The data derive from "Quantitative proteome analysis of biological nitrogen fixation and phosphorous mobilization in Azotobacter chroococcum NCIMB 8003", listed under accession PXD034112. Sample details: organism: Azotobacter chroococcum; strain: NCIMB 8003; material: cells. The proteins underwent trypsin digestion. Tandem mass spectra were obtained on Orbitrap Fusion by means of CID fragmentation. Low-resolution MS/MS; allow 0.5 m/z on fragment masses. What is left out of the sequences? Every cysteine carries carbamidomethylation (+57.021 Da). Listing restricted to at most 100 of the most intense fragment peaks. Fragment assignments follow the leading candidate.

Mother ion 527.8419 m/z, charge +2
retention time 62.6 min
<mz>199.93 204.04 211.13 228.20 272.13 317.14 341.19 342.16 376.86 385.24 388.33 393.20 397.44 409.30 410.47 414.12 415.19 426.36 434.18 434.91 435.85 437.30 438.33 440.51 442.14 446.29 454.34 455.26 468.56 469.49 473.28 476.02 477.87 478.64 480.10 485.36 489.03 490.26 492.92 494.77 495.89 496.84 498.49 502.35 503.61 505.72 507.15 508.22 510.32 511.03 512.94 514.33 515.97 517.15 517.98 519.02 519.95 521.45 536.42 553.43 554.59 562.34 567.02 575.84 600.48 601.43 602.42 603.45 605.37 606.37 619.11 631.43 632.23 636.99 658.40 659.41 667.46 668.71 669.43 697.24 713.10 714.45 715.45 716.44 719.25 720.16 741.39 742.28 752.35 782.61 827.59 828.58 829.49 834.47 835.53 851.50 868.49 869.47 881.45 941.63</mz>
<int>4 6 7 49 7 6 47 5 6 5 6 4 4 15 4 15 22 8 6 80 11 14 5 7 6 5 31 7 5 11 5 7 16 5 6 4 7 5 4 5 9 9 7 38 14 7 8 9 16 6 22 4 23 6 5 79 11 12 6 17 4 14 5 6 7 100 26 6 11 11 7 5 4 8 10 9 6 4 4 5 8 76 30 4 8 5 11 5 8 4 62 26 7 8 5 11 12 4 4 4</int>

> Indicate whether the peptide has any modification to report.
No modification to report.

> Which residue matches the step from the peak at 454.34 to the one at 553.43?
The difference is 99.09, which corresponds to valine (V), residue mass 99.07.

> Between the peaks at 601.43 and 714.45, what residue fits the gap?
The interval measures 113.02 and matches leucine or isoleucine (L/I), residue mass 113.08.

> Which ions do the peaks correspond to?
{"y4": 388.33, "y5": 502.35, "y6": 601.43, "y7": 714.45, "y8": 827.59, "y9": 941.63, "b2": 228.20, "b3": 341.19, "b4": 454.34, "b5": 553.43, "b6": 667.46, "b8": 851.50, "y5-NH3": 485.36, "b2-NH3": 211.13, "b4-NH3": 437.30, "b5-NH3": 536.42, "a4": 426.36, "precursor-H2O++": 519.02, "b4-NH3 isotope": 438.33, "b4 isotope": 455.26, "b5 isotope": 554.59, "y6 isotope": 602.42, "y7 isotope": 715.45, "y8 isotope": 828.58}

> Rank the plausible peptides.
LNLLVNALGK (prob. 0.99)

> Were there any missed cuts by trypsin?
It has none.